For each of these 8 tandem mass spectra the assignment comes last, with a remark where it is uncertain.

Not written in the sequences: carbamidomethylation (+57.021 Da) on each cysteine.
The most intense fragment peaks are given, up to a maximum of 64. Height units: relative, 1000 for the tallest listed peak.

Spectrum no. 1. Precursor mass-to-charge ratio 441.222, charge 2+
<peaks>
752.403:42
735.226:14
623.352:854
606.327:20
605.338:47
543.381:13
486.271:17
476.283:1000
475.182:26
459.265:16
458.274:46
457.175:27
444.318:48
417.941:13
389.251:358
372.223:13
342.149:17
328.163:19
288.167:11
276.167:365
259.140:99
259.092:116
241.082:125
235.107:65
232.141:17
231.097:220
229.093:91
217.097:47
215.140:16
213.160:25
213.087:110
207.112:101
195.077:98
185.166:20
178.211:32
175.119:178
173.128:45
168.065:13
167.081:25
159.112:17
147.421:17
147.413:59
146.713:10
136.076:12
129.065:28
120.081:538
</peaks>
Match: EEFSITR
Posterior probability: 95%
Intensity explained: 83%; Order taken from the database: none
Peak identities: 120.08: F immonium | 175.12: y1 | 207.11: internal FS-CO | 215.14: internal IT | 217.10: internal FS-H2O | 231.10: a2 | 235.11: internal FS | 241.08: b2-H2O | 259.09: b2 | 259.14: y2-NH3 | 276.17: y2 | 372.22: y3-NH3 | 389.25: y3 | 458.27: y4-H2O | 475.18: b4-H2O | 476.28: y4 | 605.34: y5-H2O | 606.33: y5-NH3 | 623.35: y5

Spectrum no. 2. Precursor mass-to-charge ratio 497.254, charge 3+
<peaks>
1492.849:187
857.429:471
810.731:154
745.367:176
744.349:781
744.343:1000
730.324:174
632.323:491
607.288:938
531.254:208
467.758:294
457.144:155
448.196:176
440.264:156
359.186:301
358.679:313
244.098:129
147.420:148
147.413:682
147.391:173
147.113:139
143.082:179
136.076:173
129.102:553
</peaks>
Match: no peptide assigned

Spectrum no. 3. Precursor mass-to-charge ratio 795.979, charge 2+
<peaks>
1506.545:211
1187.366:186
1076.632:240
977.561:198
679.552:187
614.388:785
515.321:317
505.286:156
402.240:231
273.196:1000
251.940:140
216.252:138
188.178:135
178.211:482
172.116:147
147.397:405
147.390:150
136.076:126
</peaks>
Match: unassigned

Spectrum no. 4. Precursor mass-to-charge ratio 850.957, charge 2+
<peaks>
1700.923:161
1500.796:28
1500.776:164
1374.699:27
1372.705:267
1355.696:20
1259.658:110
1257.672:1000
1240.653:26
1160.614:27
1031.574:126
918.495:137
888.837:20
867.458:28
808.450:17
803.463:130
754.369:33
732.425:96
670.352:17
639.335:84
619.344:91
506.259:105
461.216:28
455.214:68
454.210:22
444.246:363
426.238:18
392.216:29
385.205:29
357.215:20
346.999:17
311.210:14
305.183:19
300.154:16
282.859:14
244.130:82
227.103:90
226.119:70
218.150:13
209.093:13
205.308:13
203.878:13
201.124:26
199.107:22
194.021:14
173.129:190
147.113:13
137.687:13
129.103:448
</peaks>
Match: no peptide assigned

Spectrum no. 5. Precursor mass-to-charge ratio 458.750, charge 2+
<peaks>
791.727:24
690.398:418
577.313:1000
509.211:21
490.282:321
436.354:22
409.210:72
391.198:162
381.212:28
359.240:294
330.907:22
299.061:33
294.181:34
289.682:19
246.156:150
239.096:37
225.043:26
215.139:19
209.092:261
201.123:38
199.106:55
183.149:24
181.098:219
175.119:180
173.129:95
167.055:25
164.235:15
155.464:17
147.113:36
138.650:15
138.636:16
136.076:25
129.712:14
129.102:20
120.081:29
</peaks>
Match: EPLSMLAR
Posterior probability: 98%
Intensity explained: 76%; Order taken from the database: E1-P2
Peak identities: 173.13: internal LS-CO | 175.12: y1 | 199.11: a2 | 201.12: internal LS | 209.09: b2-H2O | 246.16: y2 | 359.24: y3 | 409.21: b4-H2O | 490.28: y4 | 577.31: y5 | 690.40: y6

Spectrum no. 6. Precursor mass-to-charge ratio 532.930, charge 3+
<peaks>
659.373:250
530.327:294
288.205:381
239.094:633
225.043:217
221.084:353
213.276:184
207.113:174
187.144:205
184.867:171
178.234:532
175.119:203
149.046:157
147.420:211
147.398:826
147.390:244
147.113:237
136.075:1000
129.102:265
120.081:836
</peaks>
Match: unknown

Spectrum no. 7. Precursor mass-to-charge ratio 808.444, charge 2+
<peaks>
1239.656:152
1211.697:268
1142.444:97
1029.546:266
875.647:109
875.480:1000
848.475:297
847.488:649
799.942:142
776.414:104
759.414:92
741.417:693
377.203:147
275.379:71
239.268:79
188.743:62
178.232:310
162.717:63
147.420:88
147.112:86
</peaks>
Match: RGGITYQVPGPITEK
Posterior probability: 90%
Intensity explained: 51%; Order taken from the database: R1-Q7, P9-G10, P11-I12, T13-E14
Peak identities: 147.11: y1 | 377.20: y3 | 741.42: y7 | 776.41: b7 | 799.94: p-NH3++ | 875.48: b8 | 1029.55: b10

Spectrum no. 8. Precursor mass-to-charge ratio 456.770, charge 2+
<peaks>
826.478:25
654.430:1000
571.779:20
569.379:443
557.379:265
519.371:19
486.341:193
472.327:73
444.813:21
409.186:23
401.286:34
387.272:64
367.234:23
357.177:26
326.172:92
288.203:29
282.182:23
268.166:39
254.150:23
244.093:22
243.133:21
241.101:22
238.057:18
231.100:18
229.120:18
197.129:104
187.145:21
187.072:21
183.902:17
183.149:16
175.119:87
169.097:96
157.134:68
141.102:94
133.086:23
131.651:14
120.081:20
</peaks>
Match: no peptide assigned

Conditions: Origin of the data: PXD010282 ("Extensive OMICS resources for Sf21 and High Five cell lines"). The study covers Spodoptera frugiperda and Trichoplusia ni. Enzymatic digestion was performed using trypsin. Fragments with a clear isotope pattern were recalculated as singly charged ions.